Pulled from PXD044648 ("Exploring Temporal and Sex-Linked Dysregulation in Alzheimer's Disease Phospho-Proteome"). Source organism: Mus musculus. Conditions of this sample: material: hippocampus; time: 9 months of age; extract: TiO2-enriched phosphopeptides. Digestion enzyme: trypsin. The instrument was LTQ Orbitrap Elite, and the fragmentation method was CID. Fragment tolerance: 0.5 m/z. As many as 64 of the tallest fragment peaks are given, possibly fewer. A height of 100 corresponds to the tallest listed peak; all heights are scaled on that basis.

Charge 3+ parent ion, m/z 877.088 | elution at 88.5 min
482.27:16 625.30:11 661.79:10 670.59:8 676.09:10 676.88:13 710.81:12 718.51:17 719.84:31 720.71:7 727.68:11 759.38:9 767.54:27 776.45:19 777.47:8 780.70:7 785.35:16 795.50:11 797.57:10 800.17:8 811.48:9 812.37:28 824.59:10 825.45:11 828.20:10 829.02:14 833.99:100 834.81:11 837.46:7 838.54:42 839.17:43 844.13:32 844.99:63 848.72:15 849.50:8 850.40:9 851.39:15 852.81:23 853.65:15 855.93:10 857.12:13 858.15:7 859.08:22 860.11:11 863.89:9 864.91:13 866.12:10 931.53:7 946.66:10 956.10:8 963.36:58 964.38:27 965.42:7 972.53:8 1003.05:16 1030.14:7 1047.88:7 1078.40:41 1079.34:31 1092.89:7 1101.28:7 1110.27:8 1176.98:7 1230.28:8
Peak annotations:
y9²⁺ 482.27
y5 625.30
b13²⁺ 719.84
b14-H3PO4²⁺ 727.68
b14-H2O²⁺ 767.54
b14²⁺ 776.45
y7 795.50
y15²⁺ 797.57
b15²⁺ 833.99
prec-H3PO4³⁺ 844.13
b18²⁺ 946.66
y9 963.36
y9 13C 964.38
b19²⁺ 1003.05
y10 1078.40
y10 13C 1079.34
b21-H2O²⁺ 1101.28
b21²⁺ 1110.27
y22²⁺ 1230.28
Call: AVS(ph)EVSINRSLDSLDPAGLLTS(ph)PK
Confidence in the match: less likely, 25%
Other candidates: AVSEVSINRS(ph)LDSLDPAGLLTS(ph)PK [less likely, 25%]; AVSEVS(ph)INRSLDSLDPAGLLTS(ph)PK [less likely, 25%]; AVSEVSINRSLDS(ph)LDPAGLLTS(ph)PK [less likely, 5%]
Localization is not certain.
Protein: Disks large-associated protein 1 (Dlgap1, Q9D415); Protein's organism: Mus musculus; Measured neutral mass: 2628.242 Da